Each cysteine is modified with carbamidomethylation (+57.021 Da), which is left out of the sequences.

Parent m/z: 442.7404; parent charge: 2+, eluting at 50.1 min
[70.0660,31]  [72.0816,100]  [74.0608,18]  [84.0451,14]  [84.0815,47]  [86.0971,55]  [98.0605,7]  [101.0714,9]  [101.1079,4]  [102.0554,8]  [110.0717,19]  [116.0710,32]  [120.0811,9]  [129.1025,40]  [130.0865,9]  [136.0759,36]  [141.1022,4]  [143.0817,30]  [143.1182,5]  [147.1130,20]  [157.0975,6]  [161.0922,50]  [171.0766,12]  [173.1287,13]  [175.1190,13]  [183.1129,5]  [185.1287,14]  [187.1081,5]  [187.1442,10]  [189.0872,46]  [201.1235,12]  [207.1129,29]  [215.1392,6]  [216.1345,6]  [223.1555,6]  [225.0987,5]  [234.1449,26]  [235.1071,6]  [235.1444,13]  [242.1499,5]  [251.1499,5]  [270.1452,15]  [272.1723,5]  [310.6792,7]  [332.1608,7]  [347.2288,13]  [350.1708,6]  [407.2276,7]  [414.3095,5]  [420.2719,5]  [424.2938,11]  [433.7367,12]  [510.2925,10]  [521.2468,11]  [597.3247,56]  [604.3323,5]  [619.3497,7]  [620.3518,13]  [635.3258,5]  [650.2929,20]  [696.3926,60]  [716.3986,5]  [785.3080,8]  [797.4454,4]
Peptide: STVSYISK - 99%
Mods: none
Error: +1.3 ppm
Share of listed intensity explained: 63%
Backbone bonds with an ion: 7 of 7
Protein match: Small subunit processome component 20 homolog (UTP20, O75691)
Protein positions: 279-286
Protein's organism: Homo sapiens
Observed mass: 883.466 Da
Residues whose order the peaks leave open: none
Labelled peaks:
imm(V)	72.0816
y6	696.3926
y5	597.3247
imm(L/I)	86.0971
a2	161.0922
imm(K-NH3)	84.0815
b2	189.0872
y1-H2O	129.1025
imm(Y)	136.0759
y2	234.1449
y1	147.1130
imm(T)	74.0608
b3-H2O	270.1452
internal-TV-CO	173.1287
y3	347.2288
precursor-H2O²⁺	433.7367
b2-H2O	171.0766
internal-TV	201.1235
y4	510.2925
y1-NH3	130.0865
internal-VSY-H2O	332.1608
internal-VSY	350.1708
y2-H2O	216.1345
internal-VS	187.1081
internal-TV-H2O	183.1129
imm(K)	101.1079
y7	797.4454

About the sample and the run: Species of origin: Homo sapiens. Frag. method: HCD.